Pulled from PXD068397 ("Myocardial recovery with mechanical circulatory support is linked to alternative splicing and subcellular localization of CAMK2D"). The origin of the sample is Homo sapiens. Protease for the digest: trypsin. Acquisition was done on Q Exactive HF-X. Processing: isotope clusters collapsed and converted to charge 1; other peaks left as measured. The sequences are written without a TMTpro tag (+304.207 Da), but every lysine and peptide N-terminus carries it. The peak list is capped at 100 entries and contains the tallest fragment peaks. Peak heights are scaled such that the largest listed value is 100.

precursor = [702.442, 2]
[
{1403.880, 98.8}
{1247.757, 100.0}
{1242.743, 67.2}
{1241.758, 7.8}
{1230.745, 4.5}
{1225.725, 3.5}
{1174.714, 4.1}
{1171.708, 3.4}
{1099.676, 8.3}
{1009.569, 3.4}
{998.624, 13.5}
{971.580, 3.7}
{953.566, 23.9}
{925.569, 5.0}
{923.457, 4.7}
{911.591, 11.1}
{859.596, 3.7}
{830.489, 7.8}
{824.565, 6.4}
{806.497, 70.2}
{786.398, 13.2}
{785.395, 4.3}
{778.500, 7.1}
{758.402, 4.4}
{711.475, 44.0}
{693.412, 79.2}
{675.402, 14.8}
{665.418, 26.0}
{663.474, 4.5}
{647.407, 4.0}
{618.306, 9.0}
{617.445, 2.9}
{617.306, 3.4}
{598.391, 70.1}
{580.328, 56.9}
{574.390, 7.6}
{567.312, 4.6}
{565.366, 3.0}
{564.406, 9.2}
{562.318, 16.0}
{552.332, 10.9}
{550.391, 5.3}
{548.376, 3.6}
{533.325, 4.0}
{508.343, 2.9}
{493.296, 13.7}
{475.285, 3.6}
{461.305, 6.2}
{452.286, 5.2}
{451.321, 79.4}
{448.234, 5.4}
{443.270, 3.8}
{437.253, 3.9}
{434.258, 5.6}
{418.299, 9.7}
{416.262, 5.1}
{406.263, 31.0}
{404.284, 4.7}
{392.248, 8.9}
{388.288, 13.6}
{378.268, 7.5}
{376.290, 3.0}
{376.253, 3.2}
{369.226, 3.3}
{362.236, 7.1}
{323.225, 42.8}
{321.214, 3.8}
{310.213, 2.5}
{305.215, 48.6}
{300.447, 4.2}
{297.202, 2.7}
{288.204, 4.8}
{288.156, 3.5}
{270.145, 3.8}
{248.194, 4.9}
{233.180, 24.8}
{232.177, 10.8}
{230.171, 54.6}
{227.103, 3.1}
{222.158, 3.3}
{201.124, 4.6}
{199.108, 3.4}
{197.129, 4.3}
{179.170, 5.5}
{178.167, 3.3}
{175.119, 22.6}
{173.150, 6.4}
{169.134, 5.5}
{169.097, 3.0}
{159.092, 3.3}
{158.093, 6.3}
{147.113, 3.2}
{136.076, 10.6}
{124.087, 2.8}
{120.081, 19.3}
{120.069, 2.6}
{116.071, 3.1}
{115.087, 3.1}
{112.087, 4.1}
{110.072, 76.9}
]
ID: TSSIIFK - 99%
PTMs: only the fixed ones
Share of listed intensity explained: 51%
Protein match: Cation-independent mannose-6-phosphate receptor (IGF2R, P11717)
Protein's organism: Homo sapiens
Neutral mass: 1402.869 Da
Stretches of unproven order: none
Interpreted peaks:
451.321 → y1
598.391 → y2
711.475 → y3
824.565 → y4
911.591 → y5
998.624 → y6
406.263 → b1
493.296 → b2
580.328 → b3
693.412 → b4
806.497 → b5
953.566 → b6
475.285 → b2-H2O
562.318 → b3-H2O
675.402 → b4-H2O
378.268 → a1
552.332 → a3
665.418 → a4
778.500 → a5
925.569 → a6
1403.880 → parent
270.145 → internal-SSI-H2O
288.156 → internal-SSI
120.081 → immonium F
305.215 → whole tag